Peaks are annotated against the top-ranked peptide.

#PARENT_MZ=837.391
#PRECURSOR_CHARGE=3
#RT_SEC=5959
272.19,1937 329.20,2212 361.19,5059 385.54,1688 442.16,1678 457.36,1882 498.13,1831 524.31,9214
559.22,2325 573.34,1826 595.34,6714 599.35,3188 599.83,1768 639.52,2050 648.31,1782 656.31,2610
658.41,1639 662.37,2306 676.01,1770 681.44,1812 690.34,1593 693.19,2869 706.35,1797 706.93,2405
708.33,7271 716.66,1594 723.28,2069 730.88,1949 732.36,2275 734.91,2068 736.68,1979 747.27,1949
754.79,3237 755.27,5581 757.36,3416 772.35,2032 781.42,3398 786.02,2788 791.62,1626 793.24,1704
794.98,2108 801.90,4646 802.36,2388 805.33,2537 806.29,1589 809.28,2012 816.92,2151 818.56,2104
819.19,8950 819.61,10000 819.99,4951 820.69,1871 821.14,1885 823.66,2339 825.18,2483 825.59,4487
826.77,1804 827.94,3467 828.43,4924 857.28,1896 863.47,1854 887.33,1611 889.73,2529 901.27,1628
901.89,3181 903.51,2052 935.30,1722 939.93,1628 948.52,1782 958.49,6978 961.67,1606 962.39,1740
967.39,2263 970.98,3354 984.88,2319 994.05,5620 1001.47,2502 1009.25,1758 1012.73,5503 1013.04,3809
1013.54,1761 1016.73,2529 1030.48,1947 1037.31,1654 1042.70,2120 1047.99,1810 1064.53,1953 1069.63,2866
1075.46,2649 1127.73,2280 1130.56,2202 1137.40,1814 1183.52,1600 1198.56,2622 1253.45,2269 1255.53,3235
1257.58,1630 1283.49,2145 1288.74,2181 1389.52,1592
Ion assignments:
y3 +DVK 361.19
y4 +Y 524.31
y5 +A 595.34
y6 +L 708.33
y9 +DLQ 1064.53
y12²⁺ +SGD 662.37
y14²⁺ +EG 755.27
y18²⁺ 970.98
b3 +DVN 329.20
b4 +L 442.16
b9 1001.47
b10 +E 1130.56
b15²⁺ 781.42
b17²⁺ +LQ 901.89
b18²⁺ +L 958.49
b19²⁺ +A 994.05
b20²⁺ +Y 1075.46
Best hit: DVNLQGNLM(+15.99)EGSGDDLQLAYDVK
Assignment confidence: very strong, 99%
Modifications: oxidation on M9
Molecular formula: C105H168N28O41S
Calculated monoisotopic mass: 2509.1642 Da
Intensity explained: 26%
Bonds covered: 12 of 22
Organism: Prymnesium parvum
Neutral mass: 2509.151 Da

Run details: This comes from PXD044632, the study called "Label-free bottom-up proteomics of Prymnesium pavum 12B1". The material is from Prymnesium parvum. The peptides come from proteins digested with trypsin. Instrument: Orbitrap Fusion, CID. Fragment m/z values are accurate only to about 0.5.